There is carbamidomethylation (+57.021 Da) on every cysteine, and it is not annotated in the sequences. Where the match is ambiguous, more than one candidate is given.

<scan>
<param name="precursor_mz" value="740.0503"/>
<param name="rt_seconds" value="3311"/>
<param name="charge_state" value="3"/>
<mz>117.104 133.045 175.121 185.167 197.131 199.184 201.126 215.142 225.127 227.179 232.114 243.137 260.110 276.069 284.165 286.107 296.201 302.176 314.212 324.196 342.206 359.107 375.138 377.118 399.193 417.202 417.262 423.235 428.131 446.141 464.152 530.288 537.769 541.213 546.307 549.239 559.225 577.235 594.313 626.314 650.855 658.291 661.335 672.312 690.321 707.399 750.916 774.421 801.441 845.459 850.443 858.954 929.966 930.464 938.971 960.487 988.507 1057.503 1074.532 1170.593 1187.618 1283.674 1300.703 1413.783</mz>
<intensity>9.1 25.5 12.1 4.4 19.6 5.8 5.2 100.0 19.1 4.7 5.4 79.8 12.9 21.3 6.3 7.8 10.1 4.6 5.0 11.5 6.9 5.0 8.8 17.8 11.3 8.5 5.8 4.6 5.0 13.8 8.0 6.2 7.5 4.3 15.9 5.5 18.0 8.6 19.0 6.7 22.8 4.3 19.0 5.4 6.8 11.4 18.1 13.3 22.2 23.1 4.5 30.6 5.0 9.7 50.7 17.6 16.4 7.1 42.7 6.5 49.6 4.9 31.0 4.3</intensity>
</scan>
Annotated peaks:
175.121 → y1
417.262 → y3
546.307 → y4
661.335 → y5
774.421 → y6
845.459 → y7
423.235 → y7++
960.487 → y8
1074.532 → y9
537.769 → y9++
1187.618 → y10
594.313 → y10++
1300.703 → y11
650.855 → y11++
1413.783 → y12
707.399 → y12++
750.916 → y13++
801.441 → y14++
858.954 → y15++
938.971 → y16++
626.314 → y16+++
988.507 → y17++
243.137 → b2
342.206 → b3
1057.503 → y9-NH3
1170.593 → y10-NH3
1283.674 → y11-NH3
850.443 → y15-NH3++
929.966 → y16-H2O++
930.464 → y16-NH3++
225.127 → b2-H2O
324.196 → b3-H2O
215.142 → a2
314.212 → a3
199.184 → internal II-CO
201.126 → internal SI
227.179 → internal II
232.114 → internal VC-CO
260.110 → internal VC
276.069 → internal CD
284.165 → internal TSI-H2O
302.176 → internal TSI
359.107 → internal CDT-H2O
375.138 → internal VCD
377.118 → internal CDT
417.202 → internal DTSI
464.152 → internal CDTS
133.045 → Imm-C(cam)
ID: ELVCDTSIILNDALDENKR
Est. probability: 99%
Chemical formula: C92H156N26O35S; Theoretical neutral mass: 2217.0947 Da; Precursor error: +15.5 ppm; Matched intensity: 86%; Cleavages seen: 16 of 18; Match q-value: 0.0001; Protein: Adenylosuccinate synthetase (purA, A0A1D2LGJ9); Taxon: Brochothrix thermosphacta

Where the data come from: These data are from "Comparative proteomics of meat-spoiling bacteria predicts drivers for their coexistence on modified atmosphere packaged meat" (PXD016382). Proteins were cut into peptides with trypsin. Instrument = Q Exactive HF-X; fragmentation = HCD.